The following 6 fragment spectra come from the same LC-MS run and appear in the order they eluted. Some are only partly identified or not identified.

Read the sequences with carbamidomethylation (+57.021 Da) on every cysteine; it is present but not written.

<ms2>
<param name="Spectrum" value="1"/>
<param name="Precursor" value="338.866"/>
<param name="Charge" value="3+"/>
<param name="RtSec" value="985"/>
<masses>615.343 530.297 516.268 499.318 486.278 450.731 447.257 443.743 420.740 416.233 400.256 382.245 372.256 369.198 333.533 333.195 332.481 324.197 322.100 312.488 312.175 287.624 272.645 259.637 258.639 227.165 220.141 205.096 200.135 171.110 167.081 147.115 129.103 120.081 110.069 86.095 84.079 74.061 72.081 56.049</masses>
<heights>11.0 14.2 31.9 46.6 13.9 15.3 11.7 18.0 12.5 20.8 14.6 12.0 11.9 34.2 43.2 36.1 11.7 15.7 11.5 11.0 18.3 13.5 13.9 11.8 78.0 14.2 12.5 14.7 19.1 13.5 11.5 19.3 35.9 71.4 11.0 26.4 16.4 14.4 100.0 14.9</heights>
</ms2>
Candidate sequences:
1. KAVTVFGHR: 0.99
Backbone bonds with an ion: 6 of 8
Observed mass: 1013.576 Da
Peak labels:
312.175	y2
369.198	y3
516.268	y4
258.639	y4²⁺
615.343	y5
443.743	y8²⁺
400.256	b4
499.318	b5
420.740	b8²⁺
382.245	b4-H2O
333.195	prec-NH3³⁺
205.096	int FG
447.257	int VTVF
72.081	Imm-V
74.061	Imm-T
110.069	Imm-H
120.081	Imm-F
333.533	prec-NH3³⁺ isotope

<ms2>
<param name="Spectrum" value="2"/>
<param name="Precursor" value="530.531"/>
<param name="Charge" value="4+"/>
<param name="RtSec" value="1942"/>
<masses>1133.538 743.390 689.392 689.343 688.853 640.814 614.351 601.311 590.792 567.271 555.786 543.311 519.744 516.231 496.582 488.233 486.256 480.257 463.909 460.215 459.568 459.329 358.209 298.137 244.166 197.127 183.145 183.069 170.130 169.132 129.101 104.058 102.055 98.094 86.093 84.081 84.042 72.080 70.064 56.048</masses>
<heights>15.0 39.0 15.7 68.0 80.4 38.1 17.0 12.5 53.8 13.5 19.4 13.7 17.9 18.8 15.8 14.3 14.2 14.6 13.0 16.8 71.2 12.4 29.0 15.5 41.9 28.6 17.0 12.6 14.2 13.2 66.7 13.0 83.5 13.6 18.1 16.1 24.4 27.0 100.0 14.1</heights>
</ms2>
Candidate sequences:
1. VKVSEAQPVAAYHHVEEPK selected as M+1: 0.60
2. VKVSEAQ[Deamidated]PVAAYHHVEEPK: 0.25
Deamidation and a 13C precursor both add about 1 Da.
Observed mass: 2118.095 Da (M+1 peak)
Peak labels (top candidate):
244.166	y2
601.311	y5
519.744	y8²⁺
590.792	y10²⁺
688.853	y12²⁺
459.568	y12³⁺
543.311	b5
614.351	b6
129.101	y1-H2O
70.064	Imm-P
72.080	Imm-V
84.081	Imm-K-NH3
102.055	Imm-E

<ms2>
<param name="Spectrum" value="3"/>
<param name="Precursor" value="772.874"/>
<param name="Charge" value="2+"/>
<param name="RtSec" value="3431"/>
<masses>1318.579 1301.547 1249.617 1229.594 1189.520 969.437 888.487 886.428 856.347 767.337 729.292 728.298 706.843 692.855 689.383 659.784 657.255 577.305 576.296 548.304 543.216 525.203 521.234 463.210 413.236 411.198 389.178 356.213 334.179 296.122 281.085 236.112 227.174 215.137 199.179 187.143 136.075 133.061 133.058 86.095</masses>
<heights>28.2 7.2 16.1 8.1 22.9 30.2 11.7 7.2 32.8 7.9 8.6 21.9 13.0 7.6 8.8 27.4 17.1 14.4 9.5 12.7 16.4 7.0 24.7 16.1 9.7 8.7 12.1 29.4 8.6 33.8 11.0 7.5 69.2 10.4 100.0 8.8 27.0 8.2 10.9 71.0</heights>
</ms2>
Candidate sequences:
1. LIEGYEKMSPAER and a sodium ion in place of a proton (+21.982 Da), position not fixed by the fragments: 0.40
Observed mass: 1543.733 Da
Peak labels:
969.437	y8
1189.520	y10
659.784	y11²⁺
227.174	b2
356.213	b3
413.236	b4
576.296	b5
1301.547	y11-NH3
199.179	a2
548.304	a5
86.095	Imm-L/I
136.075	Imm-Y

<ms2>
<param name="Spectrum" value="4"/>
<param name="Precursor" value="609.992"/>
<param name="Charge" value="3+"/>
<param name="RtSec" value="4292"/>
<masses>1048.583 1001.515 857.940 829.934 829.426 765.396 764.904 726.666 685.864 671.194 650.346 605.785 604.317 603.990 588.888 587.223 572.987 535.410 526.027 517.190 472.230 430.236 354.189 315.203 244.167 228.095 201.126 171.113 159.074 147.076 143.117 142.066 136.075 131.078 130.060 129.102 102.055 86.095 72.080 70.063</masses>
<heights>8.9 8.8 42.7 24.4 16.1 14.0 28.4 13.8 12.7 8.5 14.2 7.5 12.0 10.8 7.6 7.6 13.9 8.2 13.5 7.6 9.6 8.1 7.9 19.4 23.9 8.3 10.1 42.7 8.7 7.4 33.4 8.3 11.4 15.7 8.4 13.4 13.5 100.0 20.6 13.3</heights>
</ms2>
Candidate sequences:
1. LGESAAIEALKEWGQ[Deamidated]PK: 0.40
2. LGESAAIEAIKEWGQ[Deamidated]PK: 0.40
Leucine and isoleucine cannot be told apart here.
Observed mass: 1826.954 Da
Peak labels (top candidate):
244.167	y2
430.236	y4
650.346	y11²⁺
685.864	y12²⁺
764.904	y14²⁺
829.426	y15²⁺
857.940	y16²⁺
171.113	b2
129.102	y1-H2O
143.117	a2
603.990	prec-H2O³⁺
604.317	prec-NH3³⁺
70.063	Imm-P
86.095	Imm-L/I
102.055	Imm-E
829.934	y15²⁺ isotope

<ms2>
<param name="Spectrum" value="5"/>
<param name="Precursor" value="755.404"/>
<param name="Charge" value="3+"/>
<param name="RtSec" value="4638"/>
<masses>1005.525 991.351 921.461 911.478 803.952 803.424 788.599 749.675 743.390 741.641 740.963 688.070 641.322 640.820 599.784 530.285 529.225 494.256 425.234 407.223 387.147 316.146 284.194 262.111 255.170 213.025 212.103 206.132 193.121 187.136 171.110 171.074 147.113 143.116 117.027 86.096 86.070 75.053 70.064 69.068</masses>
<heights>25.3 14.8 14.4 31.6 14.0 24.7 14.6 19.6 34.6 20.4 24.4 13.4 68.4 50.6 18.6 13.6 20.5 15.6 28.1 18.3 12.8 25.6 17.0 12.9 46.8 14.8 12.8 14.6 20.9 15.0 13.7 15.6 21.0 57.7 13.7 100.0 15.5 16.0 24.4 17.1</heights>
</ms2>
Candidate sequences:
1. [Formyl]-LISTSEVILPNSENTVGGHLR: 0.35
Observed mass: 2263.190 Da
Peak labels:
640.820	y12²⁺
911.478	y17²⁺
1005.525	y19²⁺
255.170	b2
530.285	b5
425.234	b4-H2O
641.322	b6-H2O
212.103	int PN
70.064	Imm-P
86.096	Imm-L/I

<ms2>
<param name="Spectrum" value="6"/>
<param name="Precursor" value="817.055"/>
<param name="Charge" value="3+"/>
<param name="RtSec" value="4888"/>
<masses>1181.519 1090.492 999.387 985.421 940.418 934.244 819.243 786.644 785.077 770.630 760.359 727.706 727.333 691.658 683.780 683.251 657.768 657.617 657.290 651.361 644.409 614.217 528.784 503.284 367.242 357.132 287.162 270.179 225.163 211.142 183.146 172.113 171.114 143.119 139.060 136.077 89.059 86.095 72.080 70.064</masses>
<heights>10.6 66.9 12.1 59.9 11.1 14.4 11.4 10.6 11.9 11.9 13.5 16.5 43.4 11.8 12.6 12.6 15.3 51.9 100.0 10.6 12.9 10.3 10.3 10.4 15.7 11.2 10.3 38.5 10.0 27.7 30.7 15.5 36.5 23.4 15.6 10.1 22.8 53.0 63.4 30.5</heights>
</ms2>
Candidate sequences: unknown
Observed mass: 2448.143 Da

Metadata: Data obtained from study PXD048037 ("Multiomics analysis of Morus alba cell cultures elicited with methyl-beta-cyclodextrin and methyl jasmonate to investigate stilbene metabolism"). The sample material stems from Morus alba. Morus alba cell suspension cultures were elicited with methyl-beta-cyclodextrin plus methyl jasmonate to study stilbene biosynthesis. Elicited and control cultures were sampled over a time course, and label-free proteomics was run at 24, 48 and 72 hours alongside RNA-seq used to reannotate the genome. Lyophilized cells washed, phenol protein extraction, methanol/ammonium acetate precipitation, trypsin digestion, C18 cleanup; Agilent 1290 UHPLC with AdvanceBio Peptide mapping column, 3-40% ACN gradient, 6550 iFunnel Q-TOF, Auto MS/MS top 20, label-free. Recorded for this sample: material: suspension culture cells; extract: total protein, phenol extraction, tryptic digest; time: 24 h. Proteins were digested with trypsin. Instrument: 6550 iFunnel Q-TOF LC/MS; fragmentation: CID.